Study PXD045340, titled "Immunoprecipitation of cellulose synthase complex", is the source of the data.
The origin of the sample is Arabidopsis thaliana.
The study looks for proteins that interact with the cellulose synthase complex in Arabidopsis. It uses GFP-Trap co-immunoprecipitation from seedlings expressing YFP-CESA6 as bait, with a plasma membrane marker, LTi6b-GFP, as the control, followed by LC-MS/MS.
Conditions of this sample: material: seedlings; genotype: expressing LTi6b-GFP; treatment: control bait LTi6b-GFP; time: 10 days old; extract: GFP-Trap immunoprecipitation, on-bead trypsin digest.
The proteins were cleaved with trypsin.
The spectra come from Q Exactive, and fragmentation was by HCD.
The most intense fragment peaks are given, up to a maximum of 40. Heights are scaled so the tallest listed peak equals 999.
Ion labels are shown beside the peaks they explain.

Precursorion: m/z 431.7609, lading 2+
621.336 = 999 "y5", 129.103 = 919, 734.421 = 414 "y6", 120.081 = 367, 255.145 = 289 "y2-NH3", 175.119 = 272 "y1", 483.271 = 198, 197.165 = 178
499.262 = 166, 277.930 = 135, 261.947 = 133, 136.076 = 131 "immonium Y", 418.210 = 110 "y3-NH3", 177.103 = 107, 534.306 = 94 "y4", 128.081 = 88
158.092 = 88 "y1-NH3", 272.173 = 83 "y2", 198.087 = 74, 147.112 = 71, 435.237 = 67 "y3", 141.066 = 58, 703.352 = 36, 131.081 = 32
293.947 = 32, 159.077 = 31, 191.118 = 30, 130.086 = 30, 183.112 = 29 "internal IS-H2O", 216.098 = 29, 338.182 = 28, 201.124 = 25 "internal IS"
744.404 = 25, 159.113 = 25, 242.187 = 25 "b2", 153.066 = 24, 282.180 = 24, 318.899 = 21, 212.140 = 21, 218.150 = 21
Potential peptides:
1. KISVYPR [0.99]
Formula: C40H67N11O10 | Calculated monoisotopic mass: 861.5072 Da | Precursor mass error: +0.0 ppm | Cleavages seen: 6 of 6 | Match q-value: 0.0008 | Order not shown by the fragments: none